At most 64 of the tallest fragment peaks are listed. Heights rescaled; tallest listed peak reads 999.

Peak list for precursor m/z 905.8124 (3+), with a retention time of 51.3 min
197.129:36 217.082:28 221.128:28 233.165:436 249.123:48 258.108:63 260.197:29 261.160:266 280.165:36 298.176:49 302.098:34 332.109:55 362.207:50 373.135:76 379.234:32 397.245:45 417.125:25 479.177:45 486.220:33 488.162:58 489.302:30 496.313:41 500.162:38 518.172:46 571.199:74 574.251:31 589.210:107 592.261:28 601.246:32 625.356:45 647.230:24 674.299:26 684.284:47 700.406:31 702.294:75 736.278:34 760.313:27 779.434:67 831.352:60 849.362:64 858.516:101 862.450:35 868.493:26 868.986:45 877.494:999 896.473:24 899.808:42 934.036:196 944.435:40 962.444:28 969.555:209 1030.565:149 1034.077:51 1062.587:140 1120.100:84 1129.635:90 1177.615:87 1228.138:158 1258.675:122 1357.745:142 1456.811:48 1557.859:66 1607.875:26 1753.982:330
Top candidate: IFTDDGEAIPVTVVEVGDNRVTQIK
Estimated probability: 99%
PTMs: none | Molecular formula: C119H195N31O41 | Error: +1.0 ppm | Protein: Large ribosomal subunit protein uL3 (rplC, Q0K619) | Protein positions: 15-39
Annotated peaks:
197.129: internal PV
217.082: internal TD
221.128: internal FT-28
233.165: a(2)
249.123: internal FT
258.108: internal GEA
260.197: y(2)
261.160: b(2)
280.165: internal PVT-18
298.176: internal PVT
302.098: internal DGE
332.109: internal TDD
362.207: b(3)
373.135: internal DGEA
397.245: internal PVTV
417.125: internal DDGE
479.177: internal FTDD
489.302: y(4)
496.313: internal PVTVV
574.251: b(5)-18
592.261: b(5)
625.356: internal PVTVVE
760.313: b(7)-18
779.434: y(14)(2+)
831.352: b(8)-18
849.362: b(8)
858.516: y(7)
868.493: y(16)-18(2+)
868.986: y(16)-17(2+)
877.494: y(16)(2+)
899.808: precursor-18(3+)
934.036: y(17)(2+)
944.435: b(9)-18
962.444: b(9)
969.555: y(18)(2+)
1030.565: y(9)
1034.077: y(19)(2+)
1062.587: y(20)(2+)
1120.100: y(21)(2+)
1129.635: y(10)
1177.615: y(22)(2+)
1228.138: y(23)(2+)
1258.675: y(11)
1357.745: y(12)
1456.811: y(13)
1557.859: y(14)
1753.982: y(16)

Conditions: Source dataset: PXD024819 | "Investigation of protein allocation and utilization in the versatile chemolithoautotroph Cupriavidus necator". Sample: Cupriavidus necator H16. Experimental condition: strain: H16 (DSM 428); genome: GCA_000009285.2; material: whole cells; setting: chemostat steady state; medium: minimal medium, ammonium limitation (fructose carbon source); dilution rate: 0.20 per hour. Cleaved with trypsin. Spectra were acquired by HCD fragmentation; the instrument was Q Exactive HF.